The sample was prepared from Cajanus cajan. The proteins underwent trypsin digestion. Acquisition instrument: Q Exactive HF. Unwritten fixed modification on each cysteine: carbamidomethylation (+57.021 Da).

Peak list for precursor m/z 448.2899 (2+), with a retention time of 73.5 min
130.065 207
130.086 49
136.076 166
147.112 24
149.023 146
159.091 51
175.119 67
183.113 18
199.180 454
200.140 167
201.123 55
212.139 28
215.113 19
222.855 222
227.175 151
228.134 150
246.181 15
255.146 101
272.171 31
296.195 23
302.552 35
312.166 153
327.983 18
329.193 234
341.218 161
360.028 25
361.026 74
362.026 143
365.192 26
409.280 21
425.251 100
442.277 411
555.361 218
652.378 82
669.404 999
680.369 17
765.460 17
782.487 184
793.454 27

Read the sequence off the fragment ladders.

With m/z 448.2899 and charge 2+, the precursor has a neutral mass of 894.565 Da.

y series, read from the C-terminus, beginning at water plus a proton (19.018):
y1 175.119: +156.101 = R
y2 272.171: +97.052 = P
y3 329.193: +57.022 = G
y4 442.277: +113.084 = L/I
y5 555.361: +113.084 = L/I
y6 669.404: +114.043 = N
y7 782.487: +113.083 = L/I
From the last y ion to the intact peptide (MH+): 113.09 = L/I

b-ion ladder, read starting at the N-terminus, from a single proton (1.007):
b2 227.175: +226.168 = maybe L/I + L/I
b3 341.218: +114.043 = N

Sequence matched: LLNILGPR (theoretical mass 894.565 Da). Note that the steps do not separate L from I.

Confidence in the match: 0.99
Fragment ions:
m/z 175.119: y1
m/z 199.180: a2
m/z 200.140: internal LN-28
m/z 227.175: b2
m/z 228.134: internal LN
m/z 255.146: y2-17
m/z 272.171: y2
m/z 312.166: y3-17
m/z 329.193: y3
m/z 341.218: b3
m/z 425.251: y4-17
m/z 442.277: y4
m/z 555.361: y5
m/z 652.378: y6-17
m/z 669.404: y6
m/z 765.460: y7-17
m/z 782.487: y7